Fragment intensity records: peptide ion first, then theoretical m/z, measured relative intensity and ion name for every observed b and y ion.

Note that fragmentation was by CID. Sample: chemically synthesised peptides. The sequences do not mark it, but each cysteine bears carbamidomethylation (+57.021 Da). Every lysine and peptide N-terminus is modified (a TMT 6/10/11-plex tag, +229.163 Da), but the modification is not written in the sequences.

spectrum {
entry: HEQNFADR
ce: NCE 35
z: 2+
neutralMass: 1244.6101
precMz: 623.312
1) 175.119 (50) y1
2) 254.629 (20) y4²⁺
3) 290.146 (140) y2
4) 361.183 (60) y3
5) 367.229 (200) b1
6) 369.690 (150) b4²⁺
7) 375.680 (20) y6²⁺
8) 443.224 (160) b5²⁺
9) 478.743 (100) b6²⁺
10) 496.272 (390) b2
11) 508.251 (100) y4
12) 536.256 (150) b7²⁺
13) 738.373 (130) b4
14) 750.353 (300) y6
15) 879.396 (300) y7
16) 885.442 (170) b5
17) 956.479 (200) b6
18) 1071.506 (1000) b7
}

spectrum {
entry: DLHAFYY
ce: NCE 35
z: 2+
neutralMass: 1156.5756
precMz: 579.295
1) 333.692 (350) b4²⁺
2) 345.197 (210) b1
3) 407.226 (510) b5²⁺
4) 458.281 (30) b2
5) 488.758 (1000) b6²⁺
6) 492.213 (30) y3
7) 563.250 (20) y4
8) 595.340 (80) b3
9) 666.377 (160) b4
10) 813.446 (250) b5
}

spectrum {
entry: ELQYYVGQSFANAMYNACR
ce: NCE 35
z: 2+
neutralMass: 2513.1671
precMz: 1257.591
1) 359.213 (100) b1
2) 406.187 (40) y3
3) 472.297 (240) b2
4) 520.230 (60) y4
5) 600.355 (670) b3
6) 683.293 (210) y5
7) 716.808 (20) y12²⁺
8) 745.319 (10) y13²⁺
9) 763.419 (680) b4
10) 814.333 (200) y6
11) 876.385 (20) y15²⁺
12) 885.371 (220) y7
13) 926.482 (1000) b5
14) 957.917 (50) y16²⁺
15) 999.414 (250) y8
16) 1025.551 (740) b6
17) 1070.451 (300) y9
18) 1078.488 (50) y18²⁺
19) 1082.572 (180) b7
20) 1210.631 (520) b8
21) 1217.519 (360) y10
22) 1297.663 (120) b9
23) 1304.551 (540) y11
24) 1432.610 (140) y12
25) 1444.731 (70) b10
26) 1489.631 (990) y13
27) 1515.768 (160) b11
28) 1588.699 (530) y14
29) 1629.811 (90) b12
30) 1700.848 (170) b13
31) 1751.763 (420) y15
32) 1831.889 (90) b14
33) 1914.826 (190) y16
34) 1994.952 (40) b15
}

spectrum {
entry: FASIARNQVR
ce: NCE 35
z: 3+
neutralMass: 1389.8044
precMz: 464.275
1) 175.119 (200) y1
2) 274.187 (40) y2
3) 336.699 (10) y5²⁺
4) 372.217 (20) y6²⁺
5) 377.239 (60) b1
6) 402.246 (60) y3
7) 428.759 (20) y7²⁺
8) 438.269 (250) b6²⁺
9) 448.276 (150) b2
10) 472.275 (20) y8²⁺
11) 495.290 (130) b7²⁺
12) 507.794 (150) y9²⁺
13) 516.289 (270) y4
14) 535.308 (370) b3
15) 559.319 (960) b8²⁺
16) 608.854 (1000) b9²⁺
17) 648.392 (180) b4
18) 719.429 (70) b5
19) 1117.632 (10) b8
}

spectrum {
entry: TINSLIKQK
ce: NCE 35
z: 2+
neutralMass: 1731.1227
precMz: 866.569
1) 331.218 (241) b1
2) 376.276 (931) y1
3) 444.302 (345) b2
4) 504.334 (448) y2
5) 544.384 (103) y5²⁺
6) 558.345 (138) b3
7) 587.900 (241) y6²⁺
8) 614.905 (103) b7²⁺
9) 644.921 (207) y7²⁺
10) 645.377 (379) b4
11) 678.934 (345) b8²⁺
12) 701.463 (276) y8²⁺
13) 758.461 (1000) b5
14) 861.592 (310) y3
15) 871.545 (172) b6
16) 974.676 (621) y4
17) 1087.760 (310) y5
18) 1174.792 (207) y6
19) 1228.803 (379) b7
20) 1288.835 (552) y7
21) 1356.861 (345) b8
22) 1401.919 (207) y8
}

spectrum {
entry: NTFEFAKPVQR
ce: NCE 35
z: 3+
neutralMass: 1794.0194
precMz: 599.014
1) 175.119 (80) y1
2) 303.178 (20) y2
3) 344.213 (80) b1
4) 402.246 (20) y3
5) 428.782 (70) y5²⁺
6) 445.261 (110) b2
7) 464.301 (90) y6²⁺
8) 499.299 (330) y4
9) 537.835 (530) y7²⁺
10) 592.329 (230) b3
11) 602.356 (10) y8²⁺
12) 648.871 (1000) b7²⁺
13) 675.890 (80) y9²⁺
14) 697.398 (60) b8²⁺
15) 721.372 (420) b4
16) 726.414 (250) y10²⁺
17) 746.932 (340) b9²⁺
18) 810.961 (630) b10²⁺
19) 856.557 (60) y5
20) 868.440 (90) b5
21) 927.594 (40) y6
22) 939.477 (80) b6
23) 1074.662 (40) y7
24) 1203.705 (20) y8
25) 1296.735 (20) b7
}

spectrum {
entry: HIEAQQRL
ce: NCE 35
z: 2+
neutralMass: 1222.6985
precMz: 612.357
1) 340.700 (59) b4²⁺
2) 367.229 (882) b1
3) 404.729 (177) b5²⁺
4) 416.262 (59) y3
5) 468.759 (118) b6²⁺
6) 480.313 (706) b2
7) 544.320 (118) y4
8) 546.809 (706) b7²⁺
9) 615.357 (59) y5
10) 680.393 (235) b4
11) 744.400 (647) y6
12) 808.451 (412) b5
13) 857.484 (1000) y7
14) 936.510 (118) b6
}

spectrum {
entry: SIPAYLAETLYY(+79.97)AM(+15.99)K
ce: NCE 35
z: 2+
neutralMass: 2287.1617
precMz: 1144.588
1) 317.202 (20) b1
2) 376.276 (400) y1
3) 430.286 (910) b2
4) 523.311 (70) y2
5) 527.339 (30) b3
6) 594.348 (110) y3
7) 598.376 (210) b4
8) 607.790 (10) y7²⁺
9) 672.311 (10) y8²⁺
10) 707.830 (40) y9²⁺
11) 761.440 (440) b5
12) 764.372 (20) y10²⁺
13) 837.378 (180) y4
14) 845.904 (40) y11²⁺
15) 874.524 (660) b6
16) 929.949 (90) y13²⁺
17) 945.561 (580) b7
18) 986.491 (100) y14²⁺
19) 1000.441 (360) y5
20) 1074.603 (980) b8
21) 1113.525 (1000) y6
22) 1175.651 (180) b9
23) 1214.573 (450) y7
24) 1288.735 (260) b10
25) 1343.616 (140) y8
26) 1414.653 (360) y9
27) 1451.798 (340) b11
28) 1527.737 (250) y10
29) 1690.800 (200) y11
30) 1694.828 (130) b12
31) 1761.837 (150) y12
32) 1765.865 (90) b13
33) 1858.890 (780) y13
34) 1912.901 (50) b14
35) 1971.974 (90) y14
}

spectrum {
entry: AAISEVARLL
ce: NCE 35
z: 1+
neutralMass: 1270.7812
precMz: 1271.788
1) 372.244 (120) b2
2) 401.287 (10) y3
3) 472.324 (30) y4
4) 485.328 (310) b3
5) 571.393 (240) y5
6) 572.361 (230) b4
7) 700.435 (60) y6
8) 701.403 (780) b5
9) 787.467 (60) y7
10) 800.472 (710) b6
11) 871.509 (570) b7
12) 900.551 (80) y8
13) 971.588 (100) y9
14) 1027.610 (1000) b8
15) 1140.694 (410) b9
}